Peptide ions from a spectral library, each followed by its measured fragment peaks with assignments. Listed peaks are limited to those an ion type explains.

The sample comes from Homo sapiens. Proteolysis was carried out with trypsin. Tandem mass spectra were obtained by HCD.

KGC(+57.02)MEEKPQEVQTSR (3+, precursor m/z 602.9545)
175.119 / 17.7 <y1>, 226.119 / 13.4 <int(PQ)>, 363.200 / 14.0 <y3>,
464.232 / 19.8 <y8-NH3^2+>, 472.744 / 82.1 <y8^2+>, 491.258 / 26.1 <y4>,
536.790 / 12.3 <y9^2+>, 573.300 / 12.9 <y5-NH3>, 590.324 / 47.7 <y5>,
597.282 / 89.9 <precursor-NH3^3+>, 601.308 / 17.0 <y10^2+>, 606.237 / 15.7 <b5>,
719.370 / 55.2 <y6>, 731.356 / 35.4 <y12^2+>, 735.279 / 37.3 <b6>,
811.373 / 20.9 <y13^2+>, 830.396 / 13.7 <y7-NH3>, 839.879 / 89.8 <y14^2+>,
847.433 / 20.8 <y7>, 863.375 / 58.3 <b7>, 944.479 / 100.0 <y8>
ID confidence: high